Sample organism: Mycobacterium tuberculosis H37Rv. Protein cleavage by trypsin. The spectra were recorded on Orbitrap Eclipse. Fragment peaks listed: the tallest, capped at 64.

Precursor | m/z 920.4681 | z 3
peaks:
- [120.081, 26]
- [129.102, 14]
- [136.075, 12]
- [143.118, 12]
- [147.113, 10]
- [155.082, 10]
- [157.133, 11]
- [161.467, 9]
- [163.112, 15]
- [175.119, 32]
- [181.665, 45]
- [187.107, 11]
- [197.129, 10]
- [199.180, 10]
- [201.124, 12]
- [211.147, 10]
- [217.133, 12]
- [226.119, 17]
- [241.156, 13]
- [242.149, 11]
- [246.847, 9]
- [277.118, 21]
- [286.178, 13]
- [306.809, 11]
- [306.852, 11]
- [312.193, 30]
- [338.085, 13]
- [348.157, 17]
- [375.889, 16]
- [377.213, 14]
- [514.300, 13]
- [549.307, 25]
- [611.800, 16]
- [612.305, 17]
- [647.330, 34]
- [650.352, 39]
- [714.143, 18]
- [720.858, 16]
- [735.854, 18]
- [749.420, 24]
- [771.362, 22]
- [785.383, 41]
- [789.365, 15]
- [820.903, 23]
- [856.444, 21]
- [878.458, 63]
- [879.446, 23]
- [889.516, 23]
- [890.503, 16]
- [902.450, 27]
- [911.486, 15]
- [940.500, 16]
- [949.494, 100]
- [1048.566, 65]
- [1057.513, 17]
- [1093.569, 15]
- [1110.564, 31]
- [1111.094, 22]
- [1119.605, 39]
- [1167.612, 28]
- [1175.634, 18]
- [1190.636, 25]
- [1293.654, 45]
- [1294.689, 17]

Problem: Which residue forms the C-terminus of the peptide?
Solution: R, that is, arginine.

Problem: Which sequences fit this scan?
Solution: VSGITHPSAATAEAFEAAVAEVTATTTR
Posterior probability: 99%
Close rivals: none

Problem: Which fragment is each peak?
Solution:
- 120.081: immonium F
- 175.119: y1
- 187.107: b2
- 201.124: int VT
- 226.119: b3-H2O
- 242.149: int AAV
- 277.118: int FE
- 348.157: int EAF
- 377.213: y3
- 549.307: y5
- 611.800: b13++
- 612.305: b13++ isotope
- 647.330: b14++
- 650.352: y6
- 720.858: b15++
- 749.420: y7
- 785.383: b16++
- 820.903: b17++
- 878.458: y8
- 949.494: y9
- 1048.566: y10
- 1093.569: b12
- 1119.605: y11
- 1190.636: y12
- 1293.654: b14